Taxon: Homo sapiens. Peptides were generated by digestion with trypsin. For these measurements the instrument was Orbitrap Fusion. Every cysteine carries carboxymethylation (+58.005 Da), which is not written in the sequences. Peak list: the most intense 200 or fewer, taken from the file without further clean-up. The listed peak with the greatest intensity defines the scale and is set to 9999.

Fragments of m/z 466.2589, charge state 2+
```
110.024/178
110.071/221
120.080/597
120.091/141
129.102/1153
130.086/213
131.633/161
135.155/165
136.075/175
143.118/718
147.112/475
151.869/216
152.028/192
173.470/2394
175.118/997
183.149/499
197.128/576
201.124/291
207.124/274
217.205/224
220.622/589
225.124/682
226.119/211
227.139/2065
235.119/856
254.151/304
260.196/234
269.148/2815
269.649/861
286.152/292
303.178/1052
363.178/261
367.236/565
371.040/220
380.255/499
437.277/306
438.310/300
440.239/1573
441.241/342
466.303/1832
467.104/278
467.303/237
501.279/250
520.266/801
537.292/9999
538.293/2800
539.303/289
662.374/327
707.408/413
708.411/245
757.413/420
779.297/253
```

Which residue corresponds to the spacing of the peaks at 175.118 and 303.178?
The interval measures 128.060 and matches glutamine (Q), residue mass 128.059.

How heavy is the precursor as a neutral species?
930.503 Da, the result of (m/z minus 1.00728) times 2.

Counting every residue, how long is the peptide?
The peptide is 8 residues long.

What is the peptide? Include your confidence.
{"(pyro)-QLGLPHQR": "99%"}

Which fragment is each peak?
110.071 imm(H); 175.118 y(1); 197.128 a(2); 207.124 internal PH-CO; 225.124 b(2); 235.119 internal PH; 254.151 a(3); 269.148 y(4)++; 269.649 y(4)++ M+1; 286.152 y(2)-NH3; 303.178 y(2); 363.178 internal PHQ; 440.239 y(3); 441.241 y(3) M+1; 520.266 y(4)-NH3; 537.292 y(4); 538.293 y(4) M+1; 707.408 y(6); 708.411 y(6) M+1; 757.413 b(7)

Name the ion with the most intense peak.
The identity of the m/z 537.292 peak is y(4): the last 4 residues (PHQR), charge 1+.

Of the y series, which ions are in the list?
y1, y2, y3, y4 and y6.